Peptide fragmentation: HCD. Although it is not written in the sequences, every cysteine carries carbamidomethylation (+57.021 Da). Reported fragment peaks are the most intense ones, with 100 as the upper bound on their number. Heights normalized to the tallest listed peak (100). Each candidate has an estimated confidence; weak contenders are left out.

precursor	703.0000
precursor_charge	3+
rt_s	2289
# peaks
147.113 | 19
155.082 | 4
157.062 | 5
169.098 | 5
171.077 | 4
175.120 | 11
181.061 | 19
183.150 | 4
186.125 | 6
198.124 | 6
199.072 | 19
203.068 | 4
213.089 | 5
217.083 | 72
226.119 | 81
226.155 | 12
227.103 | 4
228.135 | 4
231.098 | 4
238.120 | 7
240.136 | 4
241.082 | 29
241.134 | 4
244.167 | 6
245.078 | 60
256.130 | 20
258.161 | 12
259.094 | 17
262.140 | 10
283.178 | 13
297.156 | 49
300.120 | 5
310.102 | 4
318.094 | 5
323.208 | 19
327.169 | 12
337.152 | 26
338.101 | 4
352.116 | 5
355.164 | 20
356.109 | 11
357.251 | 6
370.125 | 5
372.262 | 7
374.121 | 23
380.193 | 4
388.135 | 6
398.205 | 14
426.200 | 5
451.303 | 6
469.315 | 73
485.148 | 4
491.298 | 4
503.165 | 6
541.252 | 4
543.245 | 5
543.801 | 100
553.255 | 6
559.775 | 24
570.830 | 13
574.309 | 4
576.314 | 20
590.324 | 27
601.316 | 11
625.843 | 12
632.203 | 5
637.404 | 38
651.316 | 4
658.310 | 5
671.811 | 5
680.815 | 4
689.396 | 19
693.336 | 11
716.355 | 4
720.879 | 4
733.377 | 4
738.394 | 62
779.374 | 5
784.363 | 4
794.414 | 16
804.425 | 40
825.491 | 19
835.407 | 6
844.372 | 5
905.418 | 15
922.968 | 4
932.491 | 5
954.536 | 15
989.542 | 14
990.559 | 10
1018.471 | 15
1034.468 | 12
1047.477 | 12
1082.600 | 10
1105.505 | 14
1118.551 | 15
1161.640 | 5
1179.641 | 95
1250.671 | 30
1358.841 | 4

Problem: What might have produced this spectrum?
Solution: DEEEEPQAPQESTPAPPKK
Conf.: almost certain

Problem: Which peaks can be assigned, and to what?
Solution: 147.113 (y1 +K) | 372.262 (y3 +PK) | 469.315 (y4 +P) | 637.404 (y6 +PA) | 825.491 (y8 +ST) | 954.536 (y9 +E) | 1179.641 (y11 +PQ) | 590.324 (y11++) | 1250.671 (y12 +A) | 625.843 (y12++) | 738.394 (y14++ +PQ) | 245.078 (b2 +DE) | 374.121 (b3 +E) | 503.165 (b4 +E) | 632.203 (b5 +E) | 451.303 (y4-H2O) | 1161.640 (y11-H2O) | 794.414 (y15-NH3++) | 356.109 (b3-H2O) | 485.148 (b4-H2O) | 217.083 (a2) | 297.156 (PQA internal) | 323.208 (PPK internal) | 337.152 (EPQ-H2O internal) | 355.164 (EPQ internal) | 370.125 (EEE-H2O internal) | 388.135 (EEE internal) | 426.200 (EPQA internal) | 491.298 (PAPPK internal) | 543.245 (PQEST internal) | 651.316 (PQAPQE internal)